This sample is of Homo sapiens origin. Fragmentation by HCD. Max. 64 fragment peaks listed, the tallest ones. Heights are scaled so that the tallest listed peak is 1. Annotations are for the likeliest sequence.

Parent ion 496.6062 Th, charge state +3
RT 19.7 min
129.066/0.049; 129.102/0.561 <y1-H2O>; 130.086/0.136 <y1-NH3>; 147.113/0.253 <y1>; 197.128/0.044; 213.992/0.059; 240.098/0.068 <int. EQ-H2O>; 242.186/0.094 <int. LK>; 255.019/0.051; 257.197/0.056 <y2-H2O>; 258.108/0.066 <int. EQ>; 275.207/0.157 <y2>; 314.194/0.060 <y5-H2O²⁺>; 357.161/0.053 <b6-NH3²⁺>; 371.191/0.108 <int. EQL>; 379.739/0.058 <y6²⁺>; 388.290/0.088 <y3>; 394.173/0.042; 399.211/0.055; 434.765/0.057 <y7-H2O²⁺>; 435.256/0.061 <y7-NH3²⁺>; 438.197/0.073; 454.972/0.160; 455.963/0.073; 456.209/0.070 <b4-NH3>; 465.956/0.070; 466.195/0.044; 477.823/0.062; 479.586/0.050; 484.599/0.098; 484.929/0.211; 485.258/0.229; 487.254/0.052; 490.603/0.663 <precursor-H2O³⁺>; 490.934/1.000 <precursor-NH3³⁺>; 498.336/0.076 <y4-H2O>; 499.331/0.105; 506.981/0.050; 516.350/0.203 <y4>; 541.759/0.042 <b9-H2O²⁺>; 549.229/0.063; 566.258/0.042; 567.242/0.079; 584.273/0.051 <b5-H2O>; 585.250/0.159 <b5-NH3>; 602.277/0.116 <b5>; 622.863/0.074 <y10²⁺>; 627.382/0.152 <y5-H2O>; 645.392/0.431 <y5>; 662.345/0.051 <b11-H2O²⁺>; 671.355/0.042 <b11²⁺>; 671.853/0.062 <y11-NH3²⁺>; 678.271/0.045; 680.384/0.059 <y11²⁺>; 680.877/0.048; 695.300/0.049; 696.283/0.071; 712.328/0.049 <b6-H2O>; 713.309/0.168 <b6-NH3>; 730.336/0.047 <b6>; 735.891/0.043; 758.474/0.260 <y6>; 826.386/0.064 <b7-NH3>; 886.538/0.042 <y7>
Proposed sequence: QDKTEQLEQLKK - 99%
Modifications: none; Precursor error: -1.6 ppm; Backbone bonds with an ion: 9 of 11; Protein: Calcium-binding and coiled-coil domain-containing protein 2 (CALCOCO2, Q13137); Location: 252-263; Stretches of unproven order: K3-E5